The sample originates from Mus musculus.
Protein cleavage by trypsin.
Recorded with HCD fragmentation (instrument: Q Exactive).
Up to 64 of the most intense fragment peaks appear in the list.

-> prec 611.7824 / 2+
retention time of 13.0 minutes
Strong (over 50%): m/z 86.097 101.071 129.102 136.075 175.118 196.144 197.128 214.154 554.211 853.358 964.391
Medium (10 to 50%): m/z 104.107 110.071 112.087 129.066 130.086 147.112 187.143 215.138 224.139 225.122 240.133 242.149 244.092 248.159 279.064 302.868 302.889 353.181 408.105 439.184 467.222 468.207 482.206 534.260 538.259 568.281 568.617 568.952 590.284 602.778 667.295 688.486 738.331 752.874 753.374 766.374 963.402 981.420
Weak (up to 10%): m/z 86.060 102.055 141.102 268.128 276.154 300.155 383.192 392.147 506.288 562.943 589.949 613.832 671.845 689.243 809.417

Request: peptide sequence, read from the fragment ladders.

The 2+ precursor ion, m/z 611.7824, has neutral mass 1221.550 Da.

y-ion ladder, read starting at the C-terminus, from H2O plus a proton (19.018):
y1 147.112: +128.094 = K
y2 276.154: +129.042 = E
y3 439.184: +163.030 = M(+31.99)
y4 554.211: +115.027 = D
y5 667.295: +113.084 = L/I
y6 738.331: +71.036 = A
y7 853.358: +115.027 = D
y8 981.420: +128.062 = Q
Remaining mass between the last y ion and MH+: 241.14 = a mass that would fit L/I + Q

What the steps support is (241.14 Da)QDALDM[Dioxidation]EK; they leave the rest open. L stands for leucine or isoleucine, which have the same mass.

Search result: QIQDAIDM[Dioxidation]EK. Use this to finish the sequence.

241.14: QI, 241.143 by calculation
Whole peptide: calculated 1221.555 Da, measured 1221.550.

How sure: 90%
Fragment matches: 86.097 -> immonium L/I, 101.071 -> a1, 102.055 -> immonium E, 129.102 -> y1-H2O, 130.086 -> y1-NH3, 147.112 -> y1, 214.154 -> a2, 224.139 -> b2-H2O, 225.122 -> b2-NH3, 242.149 -> b2, 244.092 -> internal QD, 276.154 -> y2, 279.064 -> internal DM[Dioxidation], 300.155 -> internal DAI, 353.181 -> b3-NH3, 392.147 -> internal IDM[Dioxidation], 408.105 -> internal DM[Dioxidation]E, 439.184 -> y3, 467.222 -> b4-H2O, 468.207 -> b4-NH3, 482.206 -> y8-H2O(2+), 538.259 -> b5-H2O, 554.211 -> y4, 602.778 -> prec-H2O(2+), 667.295 -> y5, 738.331 -> y6, 766.374 -> b7-H2O, 853.358 -> y7, 963.402 -> y8-H2O, 964.391 -> y8-NH3, 981.420 -> y8